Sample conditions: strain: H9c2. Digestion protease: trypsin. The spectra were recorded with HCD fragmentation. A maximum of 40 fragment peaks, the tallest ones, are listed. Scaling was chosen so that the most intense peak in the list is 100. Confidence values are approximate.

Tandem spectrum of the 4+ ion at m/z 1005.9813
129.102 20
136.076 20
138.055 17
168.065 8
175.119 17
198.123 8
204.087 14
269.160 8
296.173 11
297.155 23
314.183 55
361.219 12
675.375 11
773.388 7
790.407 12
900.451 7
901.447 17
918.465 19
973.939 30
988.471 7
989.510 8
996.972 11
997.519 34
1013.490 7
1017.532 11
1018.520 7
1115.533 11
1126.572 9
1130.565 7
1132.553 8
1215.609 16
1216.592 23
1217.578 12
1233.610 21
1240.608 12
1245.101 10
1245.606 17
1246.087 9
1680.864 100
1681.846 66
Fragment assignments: 136.08: imm(Y), 175.12: y1, 361.22: y3, 675.38: y6, 773.39: y7-NH3, 790.41: y7, 900.45: y8-H2O, 901.45: y8-NH3, 918.47: y8, 1013.49: b11, 1017.53: y9, 1115.53: y10-NH3, 1126.57: b12, 1130.57: y20(2+), 1132.55: y10, 1215.61: b23(2+), 1216.59: y11-NH3, 1233.61: y11, 1240.61: b13, 1245.61: y22(2+)
Top candidate: GDSPASSKPVSINYQTEIDKPSQMQVTDVQDNSISVR - good
Modifications: none
Mass error: -10.5 ppm
Cleavages seen: 14 of 36
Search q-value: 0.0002
Stretches of unproven order: G1-S11, Y14-Q15, T16-E17, I18-Q23, M24-V26, N32-I34, S35-V36